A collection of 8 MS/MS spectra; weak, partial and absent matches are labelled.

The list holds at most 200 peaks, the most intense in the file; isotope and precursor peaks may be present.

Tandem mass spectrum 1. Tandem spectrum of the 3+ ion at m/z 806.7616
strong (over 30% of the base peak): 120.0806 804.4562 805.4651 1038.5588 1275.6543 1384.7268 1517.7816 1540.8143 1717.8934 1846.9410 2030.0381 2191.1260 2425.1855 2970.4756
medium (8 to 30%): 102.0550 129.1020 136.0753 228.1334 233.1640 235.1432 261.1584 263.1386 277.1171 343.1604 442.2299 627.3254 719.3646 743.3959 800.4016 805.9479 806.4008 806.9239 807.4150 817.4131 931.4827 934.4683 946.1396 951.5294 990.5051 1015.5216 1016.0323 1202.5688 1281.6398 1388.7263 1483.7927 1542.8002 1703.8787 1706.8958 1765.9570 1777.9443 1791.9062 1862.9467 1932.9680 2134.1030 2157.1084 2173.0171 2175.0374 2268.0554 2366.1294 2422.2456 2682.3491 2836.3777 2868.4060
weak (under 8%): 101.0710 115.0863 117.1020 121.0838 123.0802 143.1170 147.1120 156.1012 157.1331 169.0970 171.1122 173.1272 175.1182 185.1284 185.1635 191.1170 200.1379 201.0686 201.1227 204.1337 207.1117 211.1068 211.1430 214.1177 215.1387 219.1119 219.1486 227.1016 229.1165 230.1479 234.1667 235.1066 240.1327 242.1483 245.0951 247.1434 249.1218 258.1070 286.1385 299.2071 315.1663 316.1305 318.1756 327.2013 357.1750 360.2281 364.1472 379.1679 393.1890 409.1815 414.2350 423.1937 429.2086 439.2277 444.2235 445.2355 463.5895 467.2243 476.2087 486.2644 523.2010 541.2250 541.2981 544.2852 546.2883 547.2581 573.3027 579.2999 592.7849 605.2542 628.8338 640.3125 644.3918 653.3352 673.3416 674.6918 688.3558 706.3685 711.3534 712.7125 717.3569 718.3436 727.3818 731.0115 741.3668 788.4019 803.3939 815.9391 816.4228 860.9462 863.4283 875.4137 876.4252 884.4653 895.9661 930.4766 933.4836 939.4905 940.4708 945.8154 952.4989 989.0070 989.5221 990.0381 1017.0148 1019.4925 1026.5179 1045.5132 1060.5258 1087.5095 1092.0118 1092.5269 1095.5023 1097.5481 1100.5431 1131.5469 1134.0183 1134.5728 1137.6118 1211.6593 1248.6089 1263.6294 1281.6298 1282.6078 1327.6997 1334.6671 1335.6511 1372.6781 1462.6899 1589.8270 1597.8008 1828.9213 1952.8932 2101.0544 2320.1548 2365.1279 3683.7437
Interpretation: VQDVVTKYSNFVSFPLYLNGK (very high)
Molecular formula: C114H172N26O32
Mass error: -0.1 ppm
Species: Mus musculus
Residues whose order the peaks leave open: V1-Q2, T6-Y8, S9-N10, P15-L18
Labelled peaks:
147.1120 y1
204.1337 y2
318.1756 y3
804.4562 y7
951.5294 y8
1038.5588 y9
1137.6118 y10
743.3959 y13(2+)
939.4905 y16(2+)
989.0070 y17(2+)
2191.1260 y19
228.1334 b2
343.1604 b3
442.2299 b4
541.2981 b5
1134.5728 b10
1281.6398 b11
129.1020 y1-H2O
414.2350 y4-NH3
930.4766 y16-H2O(2+)
211.1068 b2-NH3
1263.6294 b11-H2O
1597.8008 b14-NH3
200.1379 a2
315.1663 a3
101.0710 imm(Q)
120.0806 imm(F)
136.0753 imm(Y)
121.0838 imm(F)+i
805.4651 y7+i

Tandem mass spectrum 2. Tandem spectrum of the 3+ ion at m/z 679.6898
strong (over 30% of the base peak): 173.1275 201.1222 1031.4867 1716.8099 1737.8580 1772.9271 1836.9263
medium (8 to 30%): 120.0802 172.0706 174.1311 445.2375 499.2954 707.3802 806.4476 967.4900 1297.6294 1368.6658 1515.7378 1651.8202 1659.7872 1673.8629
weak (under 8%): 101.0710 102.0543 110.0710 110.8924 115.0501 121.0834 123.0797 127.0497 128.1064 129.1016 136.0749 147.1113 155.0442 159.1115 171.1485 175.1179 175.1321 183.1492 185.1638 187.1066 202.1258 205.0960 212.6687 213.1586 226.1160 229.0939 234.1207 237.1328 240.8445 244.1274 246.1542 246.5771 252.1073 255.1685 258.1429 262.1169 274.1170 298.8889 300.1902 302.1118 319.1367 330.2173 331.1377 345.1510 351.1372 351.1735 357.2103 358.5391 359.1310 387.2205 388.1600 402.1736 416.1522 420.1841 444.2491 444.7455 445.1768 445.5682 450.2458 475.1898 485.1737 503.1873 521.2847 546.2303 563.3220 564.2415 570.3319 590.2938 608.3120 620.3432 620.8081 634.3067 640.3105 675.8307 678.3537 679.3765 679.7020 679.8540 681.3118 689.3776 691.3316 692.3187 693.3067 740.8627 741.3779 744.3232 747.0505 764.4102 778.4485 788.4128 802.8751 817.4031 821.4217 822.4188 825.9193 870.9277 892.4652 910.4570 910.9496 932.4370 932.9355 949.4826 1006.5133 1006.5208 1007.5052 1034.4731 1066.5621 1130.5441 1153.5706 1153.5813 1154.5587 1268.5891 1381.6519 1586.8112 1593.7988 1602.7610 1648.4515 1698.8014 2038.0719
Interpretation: TVVSGLVNHVPLEQM(+15.99)QNR (very high)
Molecular formula: C86H145N27O28S
Mass error: +0.1 ppm
Residues whose order the peaks leave open: T1-V2, P11-N17
Labelled peaks:
175.1179 y1
1031.4867 y8
1130.5441 y9
634.3067 y10(2+)
1381.6519 y11
691.3316 y11(2+)
740.8627 y12(2+)
1593.7988 y13
825.9193 y14(2+)
1737.8580 y15
1836.9263 y16
201.1222 b2
300.1902 b3
387.2205 b4
274.1170 y4-NH3(2+)
402.1736 y6-H2O(2+)
967.4900 y8-CH4SO
1066.5621 y9-CH4SO
817.4031 y14-NH3(2+)
1673.8629 y15-CH4SO
1772.9271 y16-CH4SO
910.4570 y16-NH3(2+)
173.1275 a2
159.1115 internal-VS-CO
185.1638 internal-LV-CO
187.1066 internal-VS
213.1586 internal-LV
226.1160 internal-VSG-H2O
237.1328 internal-HV
244.1274 internal-VSG
252.1073 internal-NH
258.1429 internal-SGL
351.1735 internal-VNH
357.2103 internal-VSGL
450.2458 internal-VNHV
101.0710 imm(Q)
102.0543 imm(E)
110.0710 imm(H)
174.1311 a2+i
175.1321 a2+2i
202.1258 b2+i

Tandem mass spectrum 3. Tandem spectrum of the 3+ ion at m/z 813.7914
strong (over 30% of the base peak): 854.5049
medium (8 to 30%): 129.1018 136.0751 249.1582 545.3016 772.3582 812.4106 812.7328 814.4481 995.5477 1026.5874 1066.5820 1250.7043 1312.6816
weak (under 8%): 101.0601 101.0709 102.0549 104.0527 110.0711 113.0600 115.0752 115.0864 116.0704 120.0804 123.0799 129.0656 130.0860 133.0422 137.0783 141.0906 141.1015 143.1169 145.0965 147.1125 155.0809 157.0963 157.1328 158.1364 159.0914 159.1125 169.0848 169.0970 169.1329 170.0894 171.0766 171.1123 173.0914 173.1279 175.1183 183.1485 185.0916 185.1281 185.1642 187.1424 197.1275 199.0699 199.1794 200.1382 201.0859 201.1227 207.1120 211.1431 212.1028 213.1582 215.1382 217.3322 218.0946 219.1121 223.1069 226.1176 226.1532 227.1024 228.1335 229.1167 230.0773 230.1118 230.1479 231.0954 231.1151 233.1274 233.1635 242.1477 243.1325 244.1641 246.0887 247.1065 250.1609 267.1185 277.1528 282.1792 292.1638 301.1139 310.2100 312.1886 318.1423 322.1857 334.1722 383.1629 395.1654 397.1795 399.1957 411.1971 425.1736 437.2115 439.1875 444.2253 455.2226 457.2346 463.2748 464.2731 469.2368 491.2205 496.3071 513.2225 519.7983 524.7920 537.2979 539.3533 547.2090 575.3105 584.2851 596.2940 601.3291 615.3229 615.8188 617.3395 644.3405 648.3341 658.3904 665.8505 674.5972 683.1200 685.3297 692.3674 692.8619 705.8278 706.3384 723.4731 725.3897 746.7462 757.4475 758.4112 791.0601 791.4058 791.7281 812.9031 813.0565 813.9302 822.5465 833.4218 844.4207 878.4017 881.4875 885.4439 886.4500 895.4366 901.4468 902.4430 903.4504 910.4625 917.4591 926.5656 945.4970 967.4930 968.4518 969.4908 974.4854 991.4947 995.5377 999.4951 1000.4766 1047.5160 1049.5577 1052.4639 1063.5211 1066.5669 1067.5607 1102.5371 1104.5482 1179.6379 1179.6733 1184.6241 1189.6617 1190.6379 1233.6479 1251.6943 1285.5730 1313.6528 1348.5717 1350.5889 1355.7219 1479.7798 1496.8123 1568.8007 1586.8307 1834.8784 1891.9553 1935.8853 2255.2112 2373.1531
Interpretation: ALPLTKVVQNDAYTAPVLPSSVR (very high)
Molecular formula: C110H183N29O33
Mass error: -0.4 ppm
Species: Mus musculus
Residues whose order the peaks leave open: A1-L2, L4-T5, K6-V7, Q9-D11, P19-V22
Labelled peaks:
175.1183 y1
545.3016 y5
658.3904 y6
757.4475 y7
854.5049 y8
463.2748 y9(2+)
1026.5874 y10
1189.6617 y11
2255.2112 y21
185.1281 b2
282.1792 b3
496.3071 b5
723.4731 b7
822.5465 b8
1179.6733 b11
1250.7043 b12
617.3395 b12-NH3(2+)
1496.8123 b14-H2O
157.1328 a2
141.1015 internal-AP-CO
145.0965 internal-TA-CO
155.0809 internal-TA-H2O
157.0963 internal-PS-CO
169.0970 internal-AP
169.1329 internal-PV-CO
173.0914 internal-TA
183.1485 internal-LP-CO
185.0916 internal-PS
185.1642 internal-VL-CO
187.1424 internal-LT-CO
197.1275 internal-PV
200.1382 internal-VQ-CO
211.1431 internal-LP
213.1582 internal-VL
215.1382 internal-LT
228.1335 internal-VQ
230.0773 internal-ND
230.1479 internal-TK
301.1139 internal-NDA
310.2100 internal-PVL
312.1886 internal-PLT
539.3533 internal-PLTKV
101.0709 imm(Q)
136.0751 imm(Y)
137.0783 imm(Y)+i
158.1364 a2+i

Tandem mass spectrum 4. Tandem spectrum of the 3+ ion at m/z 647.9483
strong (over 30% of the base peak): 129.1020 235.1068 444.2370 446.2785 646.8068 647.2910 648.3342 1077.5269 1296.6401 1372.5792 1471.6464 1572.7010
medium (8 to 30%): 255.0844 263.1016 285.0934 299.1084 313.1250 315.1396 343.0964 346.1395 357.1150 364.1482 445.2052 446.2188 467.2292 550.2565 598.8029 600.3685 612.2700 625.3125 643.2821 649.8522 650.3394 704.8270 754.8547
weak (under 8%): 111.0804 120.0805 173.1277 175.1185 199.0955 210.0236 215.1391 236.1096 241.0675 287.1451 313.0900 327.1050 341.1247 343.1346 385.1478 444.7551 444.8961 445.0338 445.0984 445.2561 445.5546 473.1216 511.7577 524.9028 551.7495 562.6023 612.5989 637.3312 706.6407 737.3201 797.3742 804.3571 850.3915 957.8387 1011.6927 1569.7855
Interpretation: TKEEM(+15.99)SNANFGFTWYT (low)
Labelled peaks:
1372.5792 b12
737.3201 b13(2+)
120.0805 imm(F)

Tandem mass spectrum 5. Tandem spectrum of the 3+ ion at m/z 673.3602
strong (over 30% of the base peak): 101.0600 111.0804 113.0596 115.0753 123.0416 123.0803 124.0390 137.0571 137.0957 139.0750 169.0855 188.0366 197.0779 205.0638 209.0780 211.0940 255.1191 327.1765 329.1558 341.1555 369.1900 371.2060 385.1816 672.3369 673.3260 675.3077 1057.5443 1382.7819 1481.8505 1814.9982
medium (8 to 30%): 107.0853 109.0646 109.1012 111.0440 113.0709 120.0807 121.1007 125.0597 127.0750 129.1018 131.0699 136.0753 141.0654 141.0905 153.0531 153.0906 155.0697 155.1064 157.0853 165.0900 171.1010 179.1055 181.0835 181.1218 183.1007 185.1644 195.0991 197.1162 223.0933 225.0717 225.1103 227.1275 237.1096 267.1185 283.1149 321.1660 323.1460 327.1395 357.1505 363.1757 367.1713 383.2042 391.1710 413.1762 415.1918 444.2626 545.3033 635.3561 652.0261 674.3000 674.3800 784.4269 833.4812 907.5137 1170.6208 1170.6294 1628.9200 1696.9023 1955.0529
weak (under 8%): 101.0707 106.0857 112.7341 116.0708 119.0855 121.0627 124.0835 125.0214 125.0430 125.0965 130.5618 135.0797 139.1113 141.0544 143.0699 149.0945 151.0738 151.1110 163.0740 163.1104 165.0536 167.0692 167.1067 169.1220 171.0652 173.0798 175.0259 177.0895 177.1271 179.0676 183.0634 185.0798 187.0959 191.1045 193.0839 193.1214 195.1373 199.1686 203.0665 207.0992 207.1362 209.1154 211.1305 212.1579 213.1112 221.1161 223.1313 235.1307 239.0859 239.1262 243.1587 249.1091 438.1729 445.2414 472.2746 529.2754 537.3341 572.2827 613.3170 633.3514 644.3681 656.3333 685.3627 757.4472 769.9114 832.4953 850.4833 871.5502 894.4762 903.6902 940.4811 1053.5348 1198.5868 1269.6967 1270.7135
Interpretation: GM(+15.99)GGAFVLVLYDEIKKYV (high)
Molecular formula: C95H148N20O26S
Mass error: -0.3 ppm
Residues whose order the peaks leave open: G1-M2, D12-I14, K15-V18
Labelled peaks:
537.3341 y4
894.4762 y7
1057.5443 y8
529.2754 y8(2+)
1170.6294 y9
1269.6967 y10
635.3561 y10(2+)
1382.7819 y11
1481.8505 y12
1628.9200 y13
850.4833 y14(2+)
907.5137 y16(2+)
205.0638 b2
141.0654 b2-CH4SO
572.2827 b7-CH4SO
685.3627 b8-CH4SO
784.4269 b9-CH4SO
652.0261 prec-CH4SO(3+)
120.0807 imm(F)
136.0753 imm(Y)

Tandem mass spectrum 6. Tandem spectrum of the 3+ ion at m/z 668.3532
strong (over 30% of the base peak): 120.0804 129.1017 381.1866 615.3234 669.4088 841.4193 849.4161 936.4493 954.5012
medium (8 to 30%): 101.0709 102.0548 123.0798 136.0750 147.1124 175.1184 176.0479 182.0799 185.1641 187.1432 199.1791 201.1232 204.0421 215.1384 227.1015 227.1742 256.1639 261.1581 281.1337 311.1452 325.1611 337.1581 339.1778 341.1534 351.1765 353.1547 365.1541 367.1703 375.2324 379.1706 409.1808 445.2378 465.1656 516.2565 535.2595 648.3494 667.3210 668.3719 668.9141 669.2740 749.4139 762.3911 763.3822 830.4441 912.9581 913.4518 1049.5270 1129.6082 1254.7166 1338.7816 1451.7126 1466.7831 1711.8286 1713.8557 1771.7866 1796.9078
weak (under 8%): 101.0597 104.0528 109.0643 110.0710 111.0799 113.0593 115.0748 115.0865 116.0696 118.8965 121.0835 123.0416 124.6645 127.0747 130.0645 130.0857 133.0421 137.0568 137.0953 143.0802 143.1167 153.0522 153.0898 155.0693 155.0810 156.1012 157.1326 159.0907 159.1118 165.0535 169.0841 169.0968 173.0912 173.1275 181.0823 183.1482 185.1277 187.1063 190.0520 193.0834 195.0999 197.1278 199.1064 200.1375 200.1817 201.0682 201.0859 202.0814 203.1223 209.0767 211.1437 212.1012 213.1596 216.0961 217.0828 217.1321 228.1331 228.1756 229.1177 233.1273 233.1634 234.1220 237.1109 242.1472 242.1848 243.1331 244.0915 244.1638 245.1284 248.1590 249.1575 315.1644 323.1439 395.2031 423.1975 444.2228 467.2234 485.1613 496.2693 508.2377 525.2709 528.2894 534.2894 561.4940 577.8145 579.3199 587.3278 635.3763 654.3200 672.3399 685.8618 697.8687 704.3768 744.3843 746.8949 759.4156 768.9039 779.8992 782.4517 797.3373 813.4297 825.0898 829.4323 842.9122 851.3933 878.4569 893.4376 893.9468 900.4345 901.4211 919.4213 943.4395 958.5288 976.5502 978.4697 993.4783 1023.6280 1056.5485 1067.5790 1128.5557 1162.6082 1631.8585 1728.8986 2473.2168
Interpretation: RIDMVPELLSSNLC(+57.02)SLR (very high)
Molecular formula: C84H147N25O27S2
Mass error: +1.9 ppm
Species: Mus musculus
Residues whose order the peaks leave open: R1-M4, P6-E7, S15-L16
Labelled peaks:
175.1184 y1
375.2324 y3
535.2595 y4
648.3494 y5
762.3911 y6
849.4161 y7
936.4493 y8
1049.5270 y9
525.2709 y9(2+)
1162.6082 y10
744.3843 y13(2+)
516.2565 b4
615.3234 b5
841.4193 b7
954.5012 b8
1067.5790 b9
534.2894 b9(2+)
577.8145 b10(2+)
919.4213 y8-NH3
685.8618 y12-H2O(2+)
587.3278 a5
315.1644 internal-SNL
102.0548 imm(E)
104.0528 imm(M)
133.0421 imm(C(cam))

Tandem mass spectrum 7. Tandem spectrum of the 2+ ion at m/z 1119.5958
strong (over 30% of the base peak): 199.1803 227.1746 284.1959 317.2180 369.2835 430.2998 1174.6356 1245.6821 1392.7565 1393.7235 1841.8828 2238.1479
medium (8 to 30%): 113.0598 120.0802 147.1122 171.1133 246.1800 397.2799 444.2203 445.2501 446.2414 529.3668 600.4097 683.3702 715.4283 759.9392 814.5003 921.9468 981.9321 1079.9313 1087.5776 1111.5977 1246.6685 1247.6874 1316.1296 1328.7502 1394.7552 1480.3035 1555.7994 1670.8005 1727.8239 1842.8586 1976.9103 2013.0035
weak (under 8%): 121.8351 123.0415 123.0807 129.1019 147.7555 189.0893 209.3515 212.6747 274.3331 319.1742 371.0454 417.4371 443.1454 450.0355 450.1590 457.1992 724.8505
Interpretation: IIGINGDYFANM(+15.99)VVDAVLAVK (very high)
Molecular formula: C102H164N24O30S
Mass error: +0.2 ppm
Species: Mus musculus
Residues whose order the peaks leave open: N5-D7, N11-V13
Labelled peaks:
147.1122 y1
246.1800 y2
317.2180 y3
430.2998 y4
529.3668 y5
600.4097 y6
715.4283 y7
814.5003 y8
1174.6356 y11
1245.6821 y12
1392.7565 y13
1555.7994 y14
1841.8828 y17
227.1746 b2
284.1959 b3
397.2799 b4
683.3702 b7
129.1019 y1-H2O
1328.7502 y13-CH4SO
199.1803 a2
369.2835 a4
171.1133 internal-IG
450.1590 internal-NGDY
120.0802 imm(F)

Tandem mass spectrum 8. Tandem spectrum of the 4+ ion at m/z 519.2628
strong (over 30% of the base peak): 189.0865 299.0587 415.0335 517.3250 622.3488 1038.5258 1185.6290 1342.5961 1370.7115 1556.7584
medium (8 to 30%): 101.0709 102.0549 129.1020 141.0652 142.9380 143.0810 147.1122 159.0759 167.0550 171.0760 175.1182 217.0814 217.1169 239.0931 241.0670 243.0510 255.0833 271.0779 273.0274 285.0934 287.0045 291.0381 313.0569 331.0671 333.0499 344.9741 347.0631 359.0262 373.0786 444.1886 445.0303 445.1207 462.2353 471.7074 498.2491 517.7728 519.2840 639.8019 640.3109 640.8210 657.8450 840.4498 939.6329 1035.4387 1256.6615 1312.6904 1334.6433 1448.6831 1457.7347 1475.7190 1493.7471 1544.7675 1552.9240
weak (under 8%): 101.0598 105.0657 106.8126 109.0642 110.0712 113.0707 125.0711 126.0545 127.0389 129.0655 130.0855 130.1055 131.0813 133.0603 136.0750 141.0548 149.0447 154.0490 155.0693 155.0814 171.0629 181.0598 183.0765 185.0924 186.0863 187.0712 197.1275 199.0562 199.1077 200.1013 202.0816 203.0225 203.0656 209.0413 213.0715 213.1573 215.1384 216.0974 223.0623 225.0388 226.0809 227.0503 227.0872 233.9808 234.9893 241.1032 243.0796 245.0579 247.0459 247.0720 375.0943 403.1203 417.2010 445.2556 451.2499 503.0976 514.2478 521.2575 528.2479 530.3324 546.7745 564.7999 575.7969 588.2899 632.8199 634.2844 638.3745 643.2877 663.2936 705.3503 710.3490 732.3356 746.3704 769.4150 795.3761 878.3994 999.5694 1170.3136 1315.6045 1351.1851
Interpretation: SQGSGLSSGGAGEGQGPKKQTR (high)
Molecular formula: C82H140N30O33
Mass error: +1.1 ppm
Species: Mus musculus
Residues whose order the peaks leave open: S1-Q2, G3-L6, G14-T21
Labelled peaks:
175.1182 y1
999.5694 y9
564.7999 y10(2+)
1185.6290 y11
1256.6615 y12
1370.7115 y14
1457.7347 y15
1544.7675 y16
216.0974 b2
101.0709 imm(Q)
102.0549 imm(E)

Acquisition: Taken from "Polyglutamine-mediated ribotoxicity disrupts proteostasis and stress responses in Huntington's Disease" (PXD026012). The study covers Homo sapiens and Mus musculus. Polysome or detergent-resistant aggregate proteins precipitated with methanol-chloroform, reduced, alkylated and trypsin digested in urea. Peptides were separated by nanoLC on a C18 EASY-Spray column and analysed by data-dependent MS/MS on a Q Exactive Plus or Orbitrap Elite. The digest was prepared with trypsin. Multiply charged fragments may be listed at their singly charged m/z, since the data were charge-deconvoluted.